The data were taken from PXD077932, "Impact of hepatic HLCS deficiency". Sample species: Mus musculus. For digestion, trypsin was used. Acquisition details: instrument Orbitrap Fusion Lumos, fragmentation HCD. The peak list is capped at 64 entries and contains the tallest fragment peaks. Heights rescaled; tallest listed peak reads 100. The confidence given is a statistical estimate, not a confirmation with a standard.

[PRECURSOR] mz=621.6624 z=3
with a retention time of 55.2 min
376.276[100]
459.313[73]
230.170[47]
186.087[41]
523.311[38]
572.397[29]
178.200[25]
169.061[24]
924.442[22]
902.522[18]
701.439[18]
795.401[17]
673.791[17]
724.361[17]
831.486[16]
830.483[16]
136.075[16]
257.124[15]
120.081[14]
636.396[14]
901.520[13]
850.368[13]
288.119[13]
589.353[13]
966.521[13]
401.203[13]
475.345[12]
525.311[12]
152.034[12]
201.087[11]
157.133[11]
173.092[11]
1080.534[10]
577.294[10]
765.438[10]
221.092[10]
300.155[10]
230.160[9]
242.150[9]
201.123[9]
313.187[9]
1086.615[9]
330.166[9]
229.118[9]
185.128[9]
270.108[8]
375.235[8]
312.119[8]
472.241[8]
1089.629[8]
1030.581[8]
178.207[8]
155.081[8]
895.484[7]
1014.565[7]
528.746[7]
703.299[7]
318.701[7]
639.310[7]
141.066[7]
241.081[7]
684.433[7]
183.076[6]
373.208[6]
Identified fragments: 376.276 [y1 +K[TMT6plex]], 523.311 [y2 +M[Oxidation]], 636.396 [y3 +I], 318.701 [y3(2+)], 765.438 [y4 +E], 186.087 [b2 +GQ], 257.124 [b3 +A], 459.313 [y2-CH4SO], 572.397 [y3-CH4SO], 701.439 [y4-CH4SO], 830.483 [y5-CH4SO], 901.520 [y6-CH4SO], 169.061 [b2-NH3], 639.310 [b7-H2O], 1080.534 [b11-H2O], 270.108 [int(ATD-H2O)], 288.119 [int(ATD)], 300.155 [int(DIA)], 313.187 [int(AIQ)], 330.166 [int(TDI)], 401.203 [int(ATDI)], 230.170 [whole tag], 831.486 [y5-CH4SO isotope]
Suggested sequence: GQATDIAIQAEEIM[Oxidation]K[TMT6plex]
ID confidence: high
Runners-up: none
Modified residues: oxidation on M14 and a TMT 6/10/11-plex tag on K15
Molecular formula: C76[13C]4H136N19[15N]O28S
Monoisotopic mass: 1861.9658 Da
Error: -0.2 ppm
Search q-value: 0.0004
Species: Mus musculus
Measured neutral mass: 1861.965 Da
Order not shown by the fragments: G1-Q2, T4-E11